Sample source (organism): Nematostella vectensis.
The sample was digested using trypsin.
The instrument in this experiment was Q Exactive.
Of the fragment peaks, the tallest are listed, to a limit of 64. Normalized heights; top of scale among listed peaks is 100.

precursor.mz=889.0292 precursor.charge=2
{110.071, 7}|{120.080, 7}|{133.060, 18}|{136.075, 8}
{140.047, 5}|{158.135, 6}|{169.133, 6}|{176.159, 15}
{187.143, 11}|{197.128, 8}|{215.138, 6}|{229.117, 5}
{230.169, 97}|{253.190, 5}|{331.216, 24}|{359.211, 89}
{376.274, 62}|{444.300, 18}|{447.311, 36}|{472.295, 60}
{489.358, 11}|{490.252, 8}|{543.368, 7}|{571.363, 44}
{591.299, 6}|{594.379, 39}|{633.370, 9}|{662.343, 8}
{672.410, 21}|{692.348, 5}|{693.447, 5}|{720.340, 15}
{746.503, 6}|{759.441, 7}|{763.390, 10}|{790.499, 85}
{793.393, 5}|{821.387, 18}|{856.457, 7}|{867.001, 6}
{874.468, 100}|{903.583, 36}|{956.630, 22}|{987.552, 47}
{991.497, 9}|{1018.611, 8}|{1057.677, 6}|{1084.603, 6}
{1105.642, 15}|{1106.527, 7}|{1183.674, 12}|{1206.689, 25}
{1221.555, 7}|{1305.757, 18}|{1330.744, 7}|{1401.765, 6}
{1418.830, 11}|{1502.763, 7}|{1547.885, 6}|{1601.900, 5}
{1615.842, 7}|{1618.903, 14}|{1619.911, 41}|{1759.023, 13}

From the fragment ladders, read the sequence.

The precursor appears at m/z 889.0292 with charge 2+; its neutral mass is 1776.044 Da.

In the y series, reading runs from the C-terminus and begins at water plus a proton (19.018):
y1 376.274: +357.256 = K(+229.16)
y2 447.311: +71.037 = A
y3 594.379: +147.068 = F
y4 693.447: +99.068 = V
y5 790.499: +97.052 = P
y6 903.583: +113.084 = L/I
y7 1018.611: +115.028 = D
y8 1105.642: +87.031 = S
y9 1206.689: +101.047 = T
y10 1305.757: +99.068 = V
y11 1418.830: +113.073 = L/I
Whole peptide (MH+) minus the last y ion: 358.22 = E with the terminal +229.16

b ladder from the N-terminus, baseline proton = 1.007:
b1 359.211: +358.204 = E with the terminal +229.16
b2 472.295: +113.084 = L/I
b3 571.363: +99.068 = V
b4 672.410: +101.047 = T
b5 759.441: +87.031 = S
b6 874.468: +115.027 = D
b7 987.552: +113.084 = L/I
b8 1084.603: +97.051 = P
b9 1183.674: +99.071 = V
b10 1330.744: +147.070 = F
b11 1401.765: +71.021 = A
From the end of the b ladder to the whole peptide (MH+, less water): 357.28 = K(+229.16)

The peptide [TMT6plex]-EIVTSDLPVFAK[TMT6plex] is the match, with a theoretical mass of 1776.044 Da. The steps do not tell L from I, so the letters chosen there are not shown by the ladders.

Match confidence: confident, 99%
Interpreted peaks: imm. F at 120.080, int. PV-28 at 169.133, int. PV at 197.128, int. DL at 229.117, tag ion at 230.169, a1 at 331.216, b1 at 359.211, y1 at 376.274, a2 at 444.300, y2 at 447.311, b2 at 472.295, a3 at 543.368, b3 at 571.363, y3 at 594.379, b4 at 672.410, y4 at 693.447, b5 at 759.441, y5 at 790.499, b6-18 at 856.457, b6 at 874.468, y6 at 903.583, b7 at 987.552, y7 at 1018.611, b8 at 1084.603, y8 at 1105.642, b9 at 1183.674, y9 at 1206.689, y10 at 1305.757, b10 at 1330.744, b11 at 1401.765, y11 at 1418.830